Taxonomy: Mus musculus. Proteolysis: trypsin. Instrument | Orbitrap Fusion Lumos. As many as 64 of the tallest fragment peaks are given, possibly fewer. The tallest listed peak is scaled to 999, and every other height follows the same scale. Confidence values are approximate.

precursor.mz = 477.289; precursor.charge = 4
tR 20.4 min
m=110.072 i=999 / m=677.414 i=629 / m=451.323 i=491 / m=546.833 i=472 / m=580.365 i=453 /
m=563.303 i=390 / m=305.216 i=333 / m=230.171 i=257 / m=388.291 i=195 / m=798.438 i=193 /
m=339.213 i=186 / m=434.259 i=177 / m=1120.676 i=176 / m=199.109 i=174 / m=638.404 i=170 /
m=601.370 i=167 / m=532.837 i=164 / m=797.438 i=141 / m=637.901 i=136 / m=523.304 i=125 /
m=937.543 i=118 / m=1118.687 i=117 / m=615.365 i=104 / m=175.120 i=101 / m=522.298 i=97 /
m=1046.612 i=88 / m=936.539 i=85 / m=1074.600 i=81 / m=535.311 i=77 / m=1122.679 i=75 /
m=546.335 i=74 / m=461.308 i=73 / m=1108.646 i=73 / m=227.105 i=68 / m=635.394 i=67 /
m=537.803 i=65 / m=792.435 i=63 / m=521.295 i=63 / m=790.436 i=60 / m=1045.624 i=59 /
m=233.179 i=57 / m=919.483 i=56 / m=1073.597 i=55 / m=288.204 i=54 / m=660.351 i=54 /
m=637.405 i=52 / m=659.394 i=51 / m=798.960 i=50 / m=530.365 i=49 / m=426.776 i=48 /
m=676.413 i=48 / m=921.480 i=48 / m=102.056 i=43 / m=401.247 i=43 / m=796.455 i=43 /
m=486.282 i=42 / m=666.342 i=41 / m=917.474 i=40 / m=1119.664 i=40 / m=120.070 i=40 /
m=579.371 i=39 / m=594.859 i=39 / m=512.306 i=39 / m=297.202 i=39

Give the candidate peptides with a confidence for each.
[+304.2071]-EEPK[+304.2071]HPEK[+304.2071]
Probability correct: 99%
Also possible: none found

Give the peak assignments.
* 102.06 = Imm-E
* 110.07 = Imm-H
* 199.11 = internal EP-28
* 227.11 = internal EP
* 305.22 = tag ion
* 339.21 = y3^2
* 434.26 = b1
* 451.32 = y1
* 530.37 = internal PK[+304.2071]
* 535.31 = a2
* 546.83 = b4^2
* 563.30 = b2
* 580.37 = y2
* 615.37 = b5^2
* 660.35 = b3
* 677.41 = y3

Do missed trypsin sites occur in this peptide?
1, after K4.

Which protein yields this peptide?
APC membrane recruitment protein 2 (Amer2, Q8CCJ4), residues 505 to 512.

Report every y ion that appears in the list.
y1, y2 and y3.